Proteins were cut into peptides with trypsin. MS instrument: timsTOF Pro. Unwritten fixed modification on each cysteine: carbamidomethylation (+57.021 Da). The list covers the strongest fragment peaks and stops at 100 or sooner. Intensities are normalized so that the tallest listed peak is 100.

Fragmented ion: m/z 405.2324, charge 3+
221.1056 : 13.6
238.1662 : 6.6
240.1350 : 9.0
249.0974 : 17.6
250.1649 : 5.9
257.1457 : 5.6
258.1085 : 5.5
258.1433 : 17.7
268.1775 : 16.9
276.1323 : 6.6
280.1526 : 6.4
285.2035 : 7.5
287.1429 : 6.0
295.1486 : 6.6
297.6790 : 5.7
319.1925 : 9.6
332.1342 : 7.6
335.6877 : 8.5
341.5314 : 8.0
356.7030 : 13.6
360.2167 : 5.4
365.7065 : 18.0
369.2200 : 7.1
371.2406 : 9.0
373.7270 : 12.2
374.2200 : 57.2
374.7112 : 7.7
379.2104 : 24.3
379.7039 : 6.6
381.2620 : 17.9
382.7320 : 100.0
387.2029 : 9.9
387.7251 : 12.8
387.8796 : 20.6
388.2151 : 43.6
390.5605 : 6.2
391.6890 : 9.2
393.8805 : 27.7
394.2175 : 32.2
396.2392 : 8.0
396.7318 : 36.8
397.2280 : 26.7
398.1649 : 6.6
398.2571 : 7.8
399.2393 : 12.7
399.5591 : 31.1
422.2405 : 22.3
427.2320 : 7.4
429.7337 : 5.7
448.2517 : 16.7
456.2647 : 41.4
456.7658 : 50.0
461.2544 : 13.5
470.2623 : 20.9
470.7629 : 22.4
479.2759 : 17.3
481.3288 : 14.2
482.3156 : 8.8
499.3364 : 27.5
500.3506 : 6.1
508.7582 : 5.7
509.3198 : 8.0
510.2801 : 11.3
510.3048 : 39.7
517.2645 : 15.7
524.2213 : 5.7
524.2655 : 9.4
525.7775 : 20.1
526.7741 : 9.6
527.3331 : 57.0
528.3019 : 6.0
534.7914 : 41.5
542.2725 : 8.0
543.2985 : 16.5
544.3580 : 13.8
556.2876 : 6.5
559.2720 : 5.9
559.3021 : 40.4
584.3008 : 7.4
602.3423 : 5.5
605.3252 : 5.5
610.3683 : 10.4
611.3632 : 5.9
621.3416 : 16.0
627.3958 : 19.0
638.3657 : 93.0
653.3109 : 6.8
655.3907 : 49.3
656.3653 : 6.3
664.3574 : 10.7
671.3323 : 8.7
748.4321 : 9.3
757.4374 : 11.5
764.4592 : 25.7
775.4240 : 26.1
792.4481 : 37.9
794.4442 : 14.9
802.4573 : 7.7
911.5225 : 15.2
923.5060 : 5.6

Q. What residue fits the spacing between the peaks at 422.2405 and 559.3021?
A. Gap: 137.0616 | Match: histidine (H) | Residue mass: 137.0589

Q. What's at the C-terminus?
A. Residue: lysine (K).

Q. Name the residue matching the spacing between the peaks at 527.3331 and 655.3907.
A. The residue mass of glutamine (Q) is 128.0586, which matches the gap of 128.0576.

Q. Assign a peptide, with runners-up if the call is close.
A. KRLEQHFQK - firm, 99%

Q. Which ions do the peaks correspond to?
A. 258.1085 [int. EQ], 258.1433 [y2-NH3], 268.1775 [b2-NH3], 280.1526 [y4++], 285.2035 [b2], 319.1925 [b5-H2O++], 381.2620 [b3-NH3], 387.7251 [b6-H2O++], 388.2151 [b6-NH3++], 396.7318 [b6++], 399.2393 [int. RLE], 399.5591 [precursor-NH3+++], 422.2405 [y3], 461.2544 [b7-H2O++], 470.2623 [b7++], 470.7629 [b7++ iso1], 499.3364 [a4], 509.3198 [b4-H2O], 510.3048 [b4-NH3], 525.7775 [b8-NH3++], 527.3331 [b4], 534.7914 [y8-NH3++], 542.2725 [y4-NH3], 543.2985 [y8++], 559.3021 [y4], 627.3958 [a5], 638.3657 [b5-NH3], 655.3907 [b5], 764.4592 [a6], 775.4240 [b6-NH3], 792.4481 [b6]

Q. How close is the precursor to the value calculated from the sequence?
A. With a calculated m/z of 405.2315, the error comes to +2.2 ppm.

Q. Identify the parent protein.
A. EF-hand domain-containing protein (EDS130_LOCUS23114, A0A814TEN1, Adineta ricciae), residues 82 to 90; number of other genes with the same peptide: 10.